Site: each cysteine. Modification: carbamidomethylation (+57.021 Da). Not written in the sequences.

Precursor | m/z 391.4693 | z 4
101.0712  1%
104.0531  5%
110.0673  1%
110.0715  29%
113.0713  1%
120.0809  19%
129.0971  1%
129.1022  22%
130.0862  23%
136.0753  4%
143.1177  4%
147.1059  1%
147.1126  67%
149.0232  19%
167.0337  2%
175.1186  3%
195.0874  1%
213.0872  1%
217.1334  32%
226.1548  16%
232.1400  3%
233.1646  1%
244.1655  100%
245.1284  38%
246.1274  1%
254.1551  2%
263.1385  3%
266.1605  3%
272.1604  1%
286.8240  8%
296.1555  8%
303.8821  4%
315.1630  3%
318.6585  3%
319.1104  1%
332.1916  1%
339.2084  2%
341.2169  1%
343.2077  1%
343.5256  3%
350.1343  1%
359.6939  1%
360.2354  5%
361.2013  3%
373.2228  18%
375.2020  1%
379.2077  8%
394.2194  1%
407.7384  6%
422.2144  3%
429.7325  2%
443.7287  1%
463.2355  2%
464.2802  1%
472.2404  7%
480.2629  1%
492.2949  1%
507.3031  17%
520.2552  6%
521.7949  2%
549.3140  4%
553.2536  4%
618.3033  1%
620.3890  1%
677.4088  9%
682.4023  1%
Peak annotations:
- 147.1126: y1
- 360.2354: y3
- 507.3031: y4
- 254.1551: y4 2+
- 620.3890: y5
- 677.4088: y6
- 339.2084: y6 2+
- 407.7384: y7 2+
- 272.1604: y7 3+
- 464.2802: y8 2+
- 521.7949: y9 2+
- 266.1605: b2
- 318.6585: b6 2+
- 375.2020: b7 2+
- 443.7287: b8 2+
- 296.1555: b8 3+
- 472.2404: b9 2+
- 315.1630: b9 3+
- 129.1022: y1-H2O
- 130.0862: y1-NH3
- 343.2077: y3-NH3
- 618.3033: b6-H2O
- 463.2355: b9-H2O 2+
- 520.2552: internal-PN[+0.9840]LHG
- 110.0715: immonium H
- 120.0809: immonium F
Peptide: HKTGPN[+0.9840]LHGLFGRK, probability 0.98
PTMs: deamidation on N6
Molecular formula: C70H111N23O18
Precursor mass error: +0.2 ppm
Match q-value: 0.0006
Measured neutral mass: 1561.848 Da
Order taken from the database: H1-K2, T3-P5, G12-R13

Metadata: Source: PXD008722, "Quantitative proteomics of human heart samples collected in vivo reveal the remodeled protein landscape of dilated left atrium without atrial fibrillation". The biological source of the sample is Homo sapiens. Conditions of this sample: material: right atrium biopsy; clinical group: mitral valve regurgitation; fraction: 6. Proteolytic enzyme: trypsin. The instrument in this experiment was Q Exactive; ions were fragmented by HCD.